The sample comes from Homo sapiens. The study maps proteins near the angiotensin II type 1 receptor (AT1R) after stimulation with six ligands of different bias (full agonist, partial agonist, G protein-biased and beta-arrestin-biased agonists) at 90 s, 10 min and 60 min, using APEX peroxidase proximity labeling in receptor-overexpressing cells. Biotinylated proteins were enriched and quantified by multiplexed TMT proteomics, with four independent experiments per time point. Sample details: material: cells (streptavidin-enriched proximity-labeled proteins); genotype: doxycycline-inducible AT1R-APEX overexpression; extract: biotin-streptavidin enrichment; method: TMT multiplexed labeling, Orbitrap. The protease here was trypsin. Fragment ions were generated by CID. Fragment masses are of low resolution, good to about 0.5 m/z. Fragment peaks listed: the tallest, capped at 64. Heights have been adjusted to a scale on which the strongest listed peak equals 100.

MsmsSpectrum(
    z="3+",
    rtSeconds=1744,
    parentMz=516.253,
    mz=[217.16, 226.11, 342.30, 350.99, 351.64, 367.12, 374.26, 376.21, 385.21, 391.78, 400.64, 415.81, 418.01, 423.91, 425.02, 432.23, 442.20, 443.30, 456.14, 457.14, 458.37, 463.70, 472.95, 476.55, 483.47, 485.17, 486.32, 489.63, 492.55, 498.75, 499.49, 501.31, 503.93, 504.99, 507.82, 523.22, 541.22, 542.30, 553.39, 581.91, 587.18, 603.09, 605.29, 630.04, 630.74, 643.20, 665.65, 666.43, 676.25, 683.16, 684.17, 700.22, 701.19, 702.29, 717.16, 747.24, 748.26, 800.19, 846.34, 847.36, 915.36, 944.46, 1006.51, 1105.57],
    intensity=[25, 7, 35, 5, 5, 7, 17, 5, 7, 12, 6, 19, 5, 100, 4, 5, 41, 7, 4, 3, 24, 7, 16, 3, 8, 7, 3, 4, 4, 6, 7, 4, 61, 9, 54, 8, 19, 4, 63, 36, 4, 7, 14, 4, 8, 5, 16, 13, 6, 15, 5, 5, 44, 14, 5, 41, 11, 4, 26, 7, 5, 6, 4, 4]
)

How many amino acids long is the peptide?
A total of 13 residues.

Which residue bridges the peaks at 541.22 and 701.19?
Peak-to-peak difference 159.97; matches cysteine (C) with carbamidomethylation, residue mass 160.03.

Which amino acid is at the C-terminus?
Threonine (T).

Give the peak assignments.
217.16 [y2 +PT], 385.21 [y4 +PA], 442.20 [y5 +G], 541.22 [y6 +V], 701.19 [y7 +C(+57.02)], 432.23 [b2 +(+229.16)-MA], 676.25 [b4 +DE], 747.24 [b5 +A], 374.26 [b5^2+], 846.34 [b6 +V], 423.91 [b6^2+], 1006.51 [b7 +C(+57.02)], 503.93 [b7^2+], 1105.57 [b8 +V], 553.39 [b8^2+], 581.91 [b9^2+ +G], 630.74 [b10^2+ +P], 665.65 [b11^2+ +A], 367.12 [y4-H2O], 523.22 [y6-H2O], 391.78 [y8-H2O^2+], 443.30 [y5 isotope], 542.30 [y6 isotope], 702.29 [y7 isotope], 748.26 [b5 isotope], 847.36 [b6 isotope]

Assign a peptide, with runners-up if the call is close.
{"(+229.16)-MADEAVC(+57.02)VGPAPT": "99%"}

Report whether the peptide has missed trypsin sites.
No missed cleavages.